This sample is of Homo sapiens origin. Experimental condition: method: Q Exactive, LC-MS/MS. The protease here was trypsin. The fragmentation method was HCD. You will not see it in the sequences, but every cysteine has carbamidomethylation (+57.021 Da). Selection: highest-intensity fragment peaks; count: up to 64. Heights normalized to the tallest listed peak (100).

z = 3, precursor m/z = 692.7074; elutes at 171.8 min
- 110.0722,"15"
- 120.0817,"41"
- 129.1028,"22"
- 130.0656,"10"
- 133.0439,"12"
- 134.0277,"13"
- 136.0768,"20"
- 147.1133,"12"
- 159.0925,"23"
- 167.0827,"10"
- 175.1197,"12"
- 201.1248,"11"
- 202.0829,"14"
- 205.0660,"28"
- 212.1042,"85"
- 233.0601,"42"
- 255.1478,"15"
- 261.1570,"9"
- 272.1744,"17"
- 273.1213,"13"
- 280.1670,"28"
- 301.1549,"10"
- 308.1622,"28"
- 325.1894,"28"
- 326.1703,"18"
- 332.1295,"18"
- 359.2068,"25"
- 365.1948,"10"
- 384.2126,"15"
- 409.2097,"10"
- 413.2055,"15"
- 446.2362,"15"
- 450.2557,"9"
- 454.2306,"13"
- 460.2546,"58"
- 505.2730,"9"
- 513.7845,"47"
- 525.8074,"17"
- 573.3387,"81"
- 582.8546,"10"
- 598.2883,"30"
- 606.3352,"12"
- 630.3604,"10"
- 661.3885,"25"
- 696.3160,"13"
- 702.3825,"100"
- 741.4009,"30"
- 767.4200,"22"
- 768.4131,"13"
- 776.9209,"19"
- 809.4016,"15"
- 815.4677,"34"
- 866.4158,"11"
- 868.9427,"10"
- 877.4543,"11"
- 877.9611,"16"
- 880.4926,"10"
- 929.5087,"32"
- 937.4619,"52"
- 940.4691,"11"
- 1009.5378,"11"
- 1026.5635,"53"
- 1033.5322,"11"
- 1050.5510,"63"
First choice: CAVLN[+0.9840]HLGALPNIELTSPR (0.99)
Molecular formula: C90H150N26O28S | Theoretical neutral mass: 2075.0834 Da | Mass error: +8.2 ppm | Explained intensity: 53% | Backbone bonds with an ion: 13 of 18 | Species: Homo sapiens | Residues whose order the peaks leave open: C1-H6
Peak identities: 175.12 = y1 | 272.17 = y2 | 359.21 = y3 | 460.25 = y4 | 573.34 = y5 | 702.38 = y6 | 815.47 = y7 | 929.51 = y8 | 1026.56 = y9 | 513.78 = y9 2+ | 696.32 = b6 | 809.40 = b7 | 866.42 = b8 | 937.46 = b9 | 1050.55 = b10 | 255.15 = y2-NH3 | 1009.54 = y9-NH3 | 505.27 = y9-NH3 2+ | 133.04 = a1 | 212.10 = internal PN | 325.19 = internal LPN | 454.23 = internal PNIE | 110.07 = imm(H)